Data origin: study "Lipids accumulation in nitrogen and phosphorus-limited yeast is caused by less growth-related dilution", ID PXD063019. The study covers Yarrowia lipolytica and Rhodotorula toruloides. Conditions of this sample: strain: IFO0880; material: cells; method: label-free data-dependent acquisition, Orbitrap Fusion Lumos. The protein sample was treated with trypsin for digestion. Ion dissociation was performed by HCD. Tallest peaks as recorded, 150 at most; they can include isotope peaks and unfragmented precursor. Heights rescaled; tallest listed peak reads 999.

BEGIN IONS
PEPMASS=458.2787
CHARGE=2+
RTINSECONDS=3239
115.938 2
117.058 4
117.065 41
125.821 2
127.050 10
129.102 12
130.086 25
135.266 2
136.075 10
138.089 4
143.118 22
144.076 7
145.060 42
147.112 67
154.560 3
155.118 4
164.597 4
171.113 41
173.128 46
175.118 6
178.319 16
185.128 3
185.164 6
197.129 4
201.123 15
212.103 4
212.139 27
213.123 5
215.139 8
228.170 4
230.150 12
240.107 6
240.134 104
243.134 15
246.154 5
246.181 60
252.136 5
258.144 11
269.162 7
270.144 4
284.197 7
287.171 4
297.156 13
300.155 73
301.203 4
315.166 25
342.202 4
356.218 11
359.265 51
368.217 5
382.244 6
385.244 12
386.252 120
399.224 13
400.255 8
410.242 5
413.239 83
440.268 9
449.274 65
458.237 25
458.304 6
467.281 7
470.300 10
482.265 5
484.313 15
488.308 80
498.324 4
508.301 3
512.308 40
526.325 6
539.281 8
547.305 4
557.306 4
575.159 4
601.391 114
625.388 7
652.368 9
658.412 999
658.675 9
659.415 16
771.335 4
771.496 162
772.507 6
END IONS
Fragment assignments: y6 (658.412), y7 (771.496), y7(2+) (386.252), y5 (601.391), b3-18 (240.134), internal IGIE (413.239), y4 (488.308), internal GIE (300.155), y1 (147.112), prec-18(2+) (449.274), y2 (246.181), y3 (359.265), internal SI-28 (173.128), b2 (145.060), a2 (117.065), internal IG (171.113), y1-17 (130.086), b4 (315.166), internal IG-28 (143.118), y6 M+1 (659.415), internal SI (201.123), internal IE (243.134), b4-18 (297.156), y1-18 (129.102), a3 (230.150), internal IEI (356.218), b3 (258.144), y4-18 (470.300), b2-18 (127.050), b7-18 (652.368), internal IE-28 (215.139), b6-18 (539.281), internal IGI (284.197), b5-18 (410.242), y2-18 (228.170), a4 (287.171), internal EIV (342.202)
Likeliest peptide: GSIGIEIVK (99%)
Chemical formula: C41H74N10O13 | Monoisotopic mass: 914.5437 Da | Precursor error: -0.9 ppm | Precursor neutral mass: 914.543 Da